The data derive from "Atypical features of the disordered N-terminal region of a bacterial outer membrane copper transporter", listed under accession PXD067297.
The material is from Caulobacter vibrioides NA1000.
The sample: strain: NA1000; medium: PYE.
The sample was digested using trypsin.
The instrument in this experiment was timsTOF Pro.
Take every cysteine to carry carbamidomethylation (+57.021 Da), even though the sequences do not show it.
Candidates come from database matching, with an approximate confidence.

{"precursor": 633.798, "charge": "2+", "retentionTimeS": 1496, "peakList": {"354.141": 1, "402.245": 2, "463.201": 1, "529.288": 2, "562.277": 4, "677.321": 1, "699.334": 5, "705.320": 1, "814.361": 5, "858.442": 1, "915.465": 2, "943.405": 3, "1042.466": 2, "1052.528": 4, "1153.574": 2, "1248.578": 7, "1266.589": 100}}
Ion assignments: y4 at 402.245, y8-H2O++ at 463.201, y5 at 562.277, a6 at 677.321, y6 at 699.334, b6 at 705.320, y7 at 814.361, y8 at 943.405, y9 at 1042.466, precursor at 1266.589
What it could be:
1. [Gln->pyro-Glu]-QLVEDHCGGIR (0.99)
Mods: cyclisation to pyroglutamate on the N-terminus; Chemical formula: C52H83N17O18S; Calculated monoisotopic mass: 1265.5823 Da; Explained intensity: 87%; Bonds covered: 6 of 10; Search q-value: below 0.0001; Protein's organism: Caulobacter vibrioides; Order taken from the database: Q1-L2, G8-R11